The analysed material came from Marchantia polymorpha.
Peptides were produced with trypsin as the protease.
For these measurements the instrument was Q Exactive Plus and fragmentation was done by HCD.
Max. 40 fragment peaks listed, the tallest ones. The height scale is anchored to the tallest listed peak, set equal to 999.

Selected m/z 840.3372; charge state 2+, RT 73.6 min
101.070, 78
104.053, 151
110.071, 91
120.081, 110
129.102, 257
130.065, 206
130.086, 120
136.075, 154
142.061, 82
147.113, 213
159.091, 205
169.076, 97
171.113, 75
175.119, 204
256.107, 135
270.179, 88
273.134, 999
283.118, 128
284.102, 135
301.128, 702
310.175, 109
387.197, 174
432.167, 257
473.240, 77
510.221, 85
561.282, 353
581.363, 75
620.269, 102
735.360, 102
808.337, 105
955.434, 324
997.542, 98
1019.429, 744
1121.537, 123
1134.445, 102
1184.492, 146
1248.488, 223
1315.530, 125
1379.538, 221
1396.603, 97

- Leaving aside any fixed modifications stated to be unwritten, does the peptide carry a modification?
  Yes, list oxidation on M10.

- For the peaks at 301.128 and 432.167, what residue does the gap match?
  The step is 131.039; methionine (M) has residue mass 131.040 and matches it.

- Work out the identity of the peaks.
  y_1 = 147.113, y_2 = 310.175, y_3 = 473.240, y_4 = 620.269, y_6 = 808.337, y_8 = 1019.429, y_8 2+ = 510.221, y_9 = 1134.445, y_10 = 1248.488, y_11 = 1379.538, b_2 = 301.128, b_3 = 432.167, y_1-H2O = 129.102, y_1-NH3 = 130.086, y_8-CH4SO = 955.434, b_2-H2O = 283.118, b_2-NH3 = 284.102, a_2 = 273.134, Imm-M = 104.053, Imm-Y = 136.075, Imm-W = 159.091

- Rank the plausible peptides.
  * NWMNDPNGMM(ox)YYK 0.90
* NWMNDPNGM(ox)MYYK 0.05

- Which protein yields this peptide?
  Beta-fructofuranosidase (AXG93_411s1070, A0A176VH93), residues 172 to 184 (shared; other genes: 1).

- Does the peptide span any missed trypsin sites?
  No, none.

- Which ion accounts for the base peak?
  The ion observed at m/z 273.134 is a_2. It represents the first 2 residues (NW), charge 1+, minus CO.

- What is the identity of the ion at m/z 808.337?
  Ion: y_6. m/z: 808.337. Corresponds to the last 6 residues (GMMYYK), charge 1+.